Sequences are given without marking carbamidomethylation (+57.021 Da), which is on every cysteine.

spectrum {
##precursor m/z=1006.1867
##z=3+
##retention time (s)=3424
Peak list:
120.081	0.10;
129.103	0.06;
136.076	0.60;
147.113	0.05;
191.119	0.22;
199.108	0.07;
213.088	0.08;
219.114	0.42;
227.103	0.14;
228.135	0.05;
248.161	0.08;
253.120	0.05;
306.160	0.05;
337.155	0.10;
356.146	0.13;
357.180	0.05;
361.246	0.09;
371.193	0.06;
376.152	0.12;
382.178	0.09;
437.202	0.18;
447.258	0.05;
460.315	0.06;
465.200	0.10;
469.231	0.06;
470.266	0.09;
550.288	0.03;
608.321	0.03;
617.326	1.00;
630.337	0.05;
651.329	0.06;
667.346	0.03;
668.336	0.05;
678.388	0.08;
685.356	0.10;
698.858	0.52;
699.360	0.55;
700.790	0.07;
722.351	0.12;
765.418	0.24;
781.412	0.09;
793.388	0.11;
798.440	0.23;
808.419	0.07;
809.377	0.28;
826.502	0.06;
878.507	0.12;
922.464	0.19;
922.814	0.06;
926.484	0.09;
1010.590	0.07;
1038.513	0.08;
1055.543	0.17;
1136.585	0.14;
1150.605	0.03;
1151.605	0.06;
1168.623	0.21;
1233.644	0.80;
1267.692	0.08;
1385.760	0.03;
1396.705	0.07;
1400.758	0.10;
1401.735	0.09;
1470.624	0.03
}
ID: PKVQVEYKGETKTFFPEEISSMVLTK with an M+1 precursor - 80% or PKVQ(+0.98)VEYKGETKTFFPEEISSMVLTK - 5%
The extra dalton could be deamidation or an isotope peak.
Source protein: Heat shock-related 70 kDa protein 2 (HSPA2, P54652)
Location: 102-127
Explained peaks (top candidate):
* 120.081 = imm F
* 129.103 = y1-H2O
* 136.076 = imm Y
* 147.113 = y1
* 248.161 = y2
* 356.146 = int(PEE)
* 357.180 = int(QVE)
* 361.246 = y3
* 460.315 = y4
* 469.231 = int(PEEI)
* 608.321 = y11-H2O²⁺
* 617.326 = y11²⁺
* 630.337 = b11²⁺
* 678.388 = y6
* 765.418 = y7
* 878.507 = y8
* 1136.585 = y10
* 1233.644 = y11

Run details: The material is from Homo sapiens. Digestion of the proteins employed trypsin. MS/MS fragmentation: HCD.